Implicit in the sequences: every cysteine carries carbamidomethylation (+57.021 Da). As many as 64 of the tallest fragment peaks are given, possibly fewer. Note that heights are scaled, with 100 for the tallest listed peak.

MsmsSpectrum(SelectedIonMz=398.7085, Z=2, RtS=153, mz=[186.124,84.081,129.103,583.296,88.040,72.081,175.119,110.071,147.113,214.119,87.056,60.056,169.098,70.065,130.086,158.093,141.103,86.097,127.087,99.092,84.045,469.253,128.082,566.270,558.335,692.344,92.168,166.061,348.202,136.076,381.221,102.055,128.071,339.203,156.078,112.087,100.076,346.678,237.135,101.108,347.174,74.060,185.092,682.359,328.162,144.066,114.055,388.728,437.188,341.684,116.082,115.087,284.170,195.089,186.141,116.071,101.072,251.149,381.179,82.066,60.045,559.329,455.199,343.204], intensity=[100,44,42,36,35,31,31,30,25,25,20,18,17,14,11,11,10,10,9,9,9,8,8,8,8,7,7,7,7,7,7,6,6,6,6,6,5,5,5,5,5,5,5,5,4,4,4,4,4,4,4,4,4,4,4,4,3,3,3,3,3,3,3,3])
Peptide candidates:
* NVNAGGHK (prob. 99%)
Modifications: none; Formula: C32H53N13O11; Mass error: +4.6 ppm; Explained intensity: 54%; Cleavages seen: 5 of 7; From protein: Non-selective voltage-gated ion channel VDAC1 (Vdac1, Q60932); Protein positions: 280-287; Taxon: Mus musculus; Precursor neutral mass: 795.402 Da; Order not shown by the fragments: A4-G6
Fragment ions: 72.08 = imm V, 84.08 = imm K-NH3, 87.06 = a1, 101.11 = imm K, 110.07 = imm H, 129.10 = y1-H2O, 130.09 = y1-NH3, 147.11 = y1, 186.12 = a2, 195.09 = internal GH, 214.12 = b2, 284.17 = y2, 328.16 = b3, 341.68 = y7^2, 469.25 = y5, 566.27 = y6-NH3, 583.30 = y6, 682.36 = y7

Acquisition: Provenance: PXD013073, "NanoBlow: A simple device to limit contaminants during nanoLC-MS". Taxon: Mus musculus. The study tests a simple gas-curtain device (NanoBlow) that keeps contaminant ions out of the mass spectrometer inlet during nanoLC-MS. A mouse brain tryptic digest was injected repeatedly at two peptide loads to follow contaminant build-up and peptide identifications over many injections. Sample details: material: brain tryptic digest; dose: 500 ng peptide injected. Protein digestion was performed with trypsin. Fragmentation: HCD; instrument: Q Exactive.